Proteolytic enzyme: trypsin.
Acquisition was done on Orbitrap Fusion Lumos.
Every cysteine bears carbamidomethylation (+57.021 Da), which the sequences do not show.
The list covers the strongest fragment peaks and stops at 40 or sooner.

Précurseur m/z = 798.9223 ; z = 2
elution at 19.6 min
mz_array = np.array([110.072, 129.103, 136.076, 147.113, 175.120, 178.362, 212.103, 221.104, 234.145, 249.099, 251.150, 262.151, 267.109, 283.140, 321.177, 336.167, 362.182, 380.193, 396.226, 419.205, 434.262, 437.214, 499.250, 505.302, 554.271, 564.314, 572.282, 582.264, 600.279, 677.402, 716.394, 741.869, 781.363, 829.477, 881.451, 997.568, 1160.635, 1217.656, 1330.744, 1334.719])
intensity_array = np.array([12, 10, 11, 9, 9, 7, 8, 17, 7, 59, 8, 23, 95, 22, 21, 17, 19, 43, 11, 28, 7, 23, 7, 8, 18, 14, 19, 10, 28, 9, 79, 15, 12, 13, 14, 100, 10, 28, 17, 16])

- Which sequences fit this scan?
  EHLGYPALPNAISSK
Match probability: 99%

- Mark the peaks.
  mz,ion
110.072,Imm-H
129.103,y1-18
136.076,Imm-Y
147.113,y1
212.103,int PN
234.145,y2
249.099,b2-18
251.150,int HL
267.109,b2
283.140,int PNA
321.177,y3
362.182,b3-18
380.193,b3
396.226,int ALPN
419.205,b4-18
434.262,y4
437.214,b4
505.302,y5
564.314,int PALPNA
572.282,a5
582.264,b5-18
600.279,b5
716.394,y7
829.477,y8
881.451,b8
997.568,y10
1160.635,y11
1217.656,y12
1330.744,y13

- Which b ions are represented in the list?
  b2, b3, b4, b5 and b8.